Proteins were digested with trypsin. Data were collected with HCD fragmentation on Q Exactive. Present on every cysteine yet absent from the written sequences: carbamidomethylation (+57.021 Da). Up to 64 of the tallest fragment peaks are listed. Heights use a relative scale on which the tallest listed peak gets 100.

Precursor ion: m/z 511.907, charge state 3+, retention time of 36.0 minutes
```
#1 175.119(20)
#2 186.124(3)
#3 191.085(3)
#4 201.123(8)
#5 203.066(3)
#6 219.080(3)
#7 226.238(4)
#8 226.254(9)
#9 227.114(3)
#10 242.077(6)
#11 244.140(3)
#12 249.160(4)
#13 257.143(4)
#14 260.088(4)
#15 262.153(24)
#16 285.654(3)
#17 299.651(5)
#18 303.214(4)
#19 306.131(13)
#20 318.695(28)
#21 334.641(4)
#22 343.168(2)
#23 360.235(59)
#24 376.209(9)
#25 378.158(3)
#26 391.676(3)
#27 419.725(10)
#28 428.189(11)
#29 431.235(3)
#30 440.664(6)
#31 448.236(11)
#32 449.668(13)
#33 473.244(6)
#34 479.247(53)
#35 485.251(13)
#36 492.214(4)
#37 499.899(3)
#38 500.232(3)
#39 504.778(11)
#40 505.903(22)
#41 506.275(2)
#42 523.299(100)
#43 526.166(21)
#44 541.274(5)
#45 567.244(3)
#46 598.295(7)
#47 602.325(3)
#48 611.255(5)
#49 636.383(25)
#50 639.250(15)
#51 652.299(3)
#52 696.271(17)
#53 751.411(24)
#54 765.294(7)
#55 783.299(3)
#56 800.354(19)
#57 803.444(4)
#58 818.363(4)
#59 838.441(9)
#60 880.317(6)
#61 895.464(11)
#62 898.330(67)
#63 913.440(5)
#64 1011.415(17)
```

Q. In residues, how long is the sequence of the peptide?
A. Residues: 13.

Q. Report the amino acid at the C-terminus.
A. R, arginine.

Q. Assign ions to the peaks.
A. 175.119: y1 | 186.124: int GK | 203.066: int SD | 227.114: b2-NH3 | 242.077: int GSD-H2O | 244.140: b2 | 260.088: int GSD | 262.153: y4++ | 299.651: b6-H3PO4++ | 303.214: y2 | 318.695: y5++ | 343.168: b7-H3PO4++ | 360.235: y3 | 376.209: y6++ | 419.725: y7++ | 428.189: b4-H3PO4 | 440.664: b8-H2O++ | 448.236: y8++ | 449.668: b8++ | 479.247: parent-H3PO4+++ | 504.778: y9++ | 505.903: parent-H2O+++ | 506.275: y4-NH3 | 523.299: y4 | 526.166: b4 | 541.274: b5-H3PO4 | 598.295: b6-H3PO4 | 611.255: a5 | 636.383: y5 | 639.250: b5 | 696.271: b6 | 751.411: y6 | 765.294: b7-H2O | 783.299: b7 | 800.354: b8-H3PO4 | 838.441: y7 | 880.317: b8-H2O | 895.464: y8 | 898.330: b8 | 913.440: b9-H3PO4 | 1011.415: b9

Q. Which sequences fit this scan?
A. SRS(+79.97)DLGSDLYGKR (confidence 98%)

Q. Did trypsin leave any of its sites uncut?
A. The chain stayed uncut after R2 and K12, which makes 2.

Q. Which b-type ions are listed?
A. b2, b4, b5, b6, b7, b8 and b9.

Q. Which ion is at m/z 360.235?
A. At m/z 360.235: y3, corresponding to the last 3 residues (GKR), charge 1+.

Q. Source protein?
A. Protein FREE1 (FREE1, Q9ASS2), residues 216 to 228 (shared; other genes: 3).